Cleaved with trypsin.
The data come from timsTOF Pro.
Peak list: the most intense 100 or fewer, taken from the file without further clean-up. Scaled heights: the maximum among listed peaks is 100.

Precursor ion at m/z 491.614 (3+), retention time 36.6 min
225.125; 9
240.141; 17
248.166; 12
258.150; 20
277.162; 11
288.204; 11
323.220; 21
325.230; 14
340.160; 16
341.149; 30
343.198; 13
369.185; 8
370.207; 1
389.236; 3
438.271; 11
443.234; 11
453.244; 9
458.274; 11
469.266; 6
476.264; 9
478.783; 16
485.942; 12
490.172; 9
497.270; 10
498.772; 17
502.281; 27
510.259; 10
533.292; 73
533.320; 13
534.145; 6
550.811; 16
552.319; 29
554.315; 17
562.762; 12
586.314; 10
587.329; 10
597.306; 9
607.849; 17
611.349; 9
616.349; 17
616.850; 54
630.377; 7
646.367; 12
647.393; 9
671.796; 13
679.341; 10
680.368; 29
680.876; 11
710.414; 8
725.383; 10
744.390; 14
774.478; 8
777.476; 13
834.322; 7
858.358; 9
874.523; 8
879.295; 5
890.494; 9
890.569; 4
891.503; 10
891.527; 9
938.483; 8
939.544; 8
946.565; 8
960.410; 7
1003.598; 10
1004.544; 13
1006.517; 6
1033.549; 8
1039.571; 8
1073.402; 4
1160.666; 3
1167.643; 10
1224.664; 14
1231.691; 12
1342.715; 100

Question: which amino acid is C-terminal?
K (lysine).

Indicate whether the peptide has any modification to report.
No, none to report.

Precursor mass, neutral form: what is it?
The m/z less the proton mass (1.00728), all multiplied by 3, is 1471.820 Da.

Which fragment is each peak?
389.24 y3 +LEK, 476.26 y4 +S, 533.29 y5 +G, 646.37 y6 +L, 774.48 y7 +K, 552.32 y10++ +TID, 1160.67 y11 +G, 1231.69 y12 +A, 616.35 y12++, 680.37 y13++ +Q, 370.21 b4, 1342.72 y13-NH3, 225.13 b2-NH3, 453.24 b5-H2O, 485.94 p-NH3+++, 343.20 AGTI internal

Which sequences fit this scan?
IQAGTIDKLGSLEK (prob. 0.99)